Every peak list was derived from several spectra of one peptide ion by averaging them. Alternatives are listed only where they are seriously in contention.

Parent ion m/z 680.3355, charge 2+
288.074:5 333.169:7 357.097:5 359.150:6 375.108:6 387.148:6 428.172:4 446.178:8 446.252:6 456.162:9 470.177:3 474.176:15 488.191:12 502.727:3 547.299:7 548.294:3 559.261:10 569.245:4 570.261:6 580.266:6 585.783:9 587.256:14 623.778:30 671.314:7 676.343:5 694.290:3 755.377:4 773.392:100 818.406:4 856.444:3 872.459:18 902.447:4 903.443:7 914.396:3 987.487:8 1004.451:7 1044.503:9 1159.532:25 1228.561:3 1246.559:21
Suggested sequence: ISN(deam)GDVPETIEGK 99%
Mods: deamidation on N3 | Molecular formula: C57H94N14O24 | Intensity explained: 79% | Residues whose order the peaks leave open: E11-K13
Peak annotations: 288.074 [internal-N(deam)GD], 333.169 [y3], 375.108 [internal-SN(deam)GD], 387.148 [internal-N(deam)GDV], 446.252 [y4], 470.177 [b5-H2O], 488.191 [b5], 547.299 [y5], 548.294 [y5 13C], 559.261 [a6], 569.245 [b6-H2O], 570.261 [internal-PETIE], 580.266 [y11^2+], 587.256 [b6], 623.778 [y12^2+], 671.314 [precursor-H2O^2+], 676.343 [y6], 755.377 [y7-H2O], 773.392 [y7], 872.459 [y8], 914.396 [b9], 987.487 [y9], 1044.503 [y10], 1159.532 [y11], 1228.561 [y12-H2O], 1246.559 [y12]

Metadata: This one is from Zea mays. Which fragmentation method? CID.